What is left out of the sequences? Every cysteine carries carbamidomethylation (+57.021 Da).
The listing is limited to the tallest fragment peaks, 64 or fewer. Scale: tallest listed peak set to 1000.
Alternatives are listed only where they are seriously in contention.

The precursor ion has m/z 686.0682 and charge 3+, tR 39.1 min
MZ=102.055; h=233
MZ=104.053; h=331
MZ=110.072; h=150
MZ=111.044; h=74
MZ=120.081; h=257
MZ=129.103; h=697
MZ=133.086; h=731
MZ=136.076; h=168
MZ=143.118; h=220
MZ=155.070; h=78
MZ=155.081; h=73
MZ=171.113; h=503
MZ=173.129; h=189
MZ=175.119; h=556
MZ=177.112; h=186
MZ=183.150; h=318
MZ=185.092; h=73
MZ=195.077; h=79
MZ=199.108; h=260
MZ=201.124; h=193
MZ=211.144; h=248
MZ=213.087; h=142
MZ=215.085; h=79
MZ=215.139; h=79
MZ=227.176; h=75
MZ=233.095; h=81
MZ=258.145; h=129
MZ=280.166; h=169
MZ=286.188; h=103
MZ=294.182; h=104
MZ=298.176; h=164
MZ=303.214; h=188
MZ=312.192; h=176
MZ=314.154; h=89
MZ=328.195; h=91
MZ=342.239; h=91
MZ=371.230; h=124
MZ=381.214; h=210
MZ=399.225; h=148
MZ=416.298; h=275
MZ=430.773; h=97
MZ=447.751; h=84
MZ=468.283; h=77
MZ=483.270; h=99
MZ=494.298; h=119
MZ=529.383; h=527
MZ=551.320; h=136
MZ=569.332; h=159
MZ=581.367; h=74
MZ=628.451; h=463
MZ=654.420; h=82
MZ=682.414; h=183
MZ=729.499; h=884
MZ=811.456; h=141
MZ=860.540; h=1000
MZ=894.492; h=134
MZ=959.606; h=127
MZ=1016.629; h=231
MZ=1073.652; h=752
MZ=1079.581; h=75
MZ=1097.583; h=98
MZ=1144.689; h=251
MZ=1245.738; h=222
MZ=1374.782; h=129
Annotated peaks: 175.119 = y1, 303.214 = y2, 416.298 = y3, 529.383 = y4, 628.451 = y5, 729.499 = y6, 860.540 = y7, 430.773 = y7++, 959.606 = y8, 1016.629 = y9, 1073.652 = y10, 1144.689 = y11, 1245.738 = y12, 1374.782 = y13, 199.108 = b2, 312.192 = b3, 399.225 = b4, 569.332 = b6, 682.414 = b7, 811.456 = b8, 1097.583 = b12, 286.188 = y2-NH3, 294.182 = b3-H2O, 381.214 = b4-H2O, 494.298 = b5-H2O, 551.320 = b6-H2O, 894.492 = b9-H2O, 1079.581 = b12-H2O, 171.113 = a2, 371.230 = a4, 654.420 = a7, 173.129 = internal-LS-CO, 183.150 = internal-PL-CO, 201.124 = internal-LS, 211.144 = internal-PL, 215.085 = internal-MT-H2O, 227.176 = internal-LI, 233.095 = internal-MT, 258.145 = internal-SLG, 280.166 = internal-PLS-H2O, 298.176 = internal-PLS, 468.283 = internal-PLSLG, 581.367 = internal-PLSLGI, 102.055 = imm. E, 104.053 = imm. M
Likeliest peptide: TPLSLGIETAGGVMTVLIKR (0.99)
Chemical formula: C91H162N24O27S
Calculated monoisotopic mass: 2055.1762 Da
Mass error: +3.2 ppm
Intensity explained: 76%
Bonds covered: 17 of 19
Protein match: Heat shock cognate 71 kDa protein (HSPA8, P11142)
Position in protein: 397-416
Taxon: Homo sapiens
Precursor neutral mass: 2055.183 Da
Residues whose order the peaks leave open: T1-P2, L5-G6

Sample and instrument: Species sampled: Homo sapiens. Conditions of this sample: strain: EBV-transformed B-lymphoblastoid cell line; material: cells; medium: RPMI with 10% fetal calf serum; extract: HLA-DQ bound peptides, anti-DQ affinity purification and acid elution; method: nano-LC C18, Q Exactive data-dependent acquisition, positive mode. Fragmentation was carried out by HCD.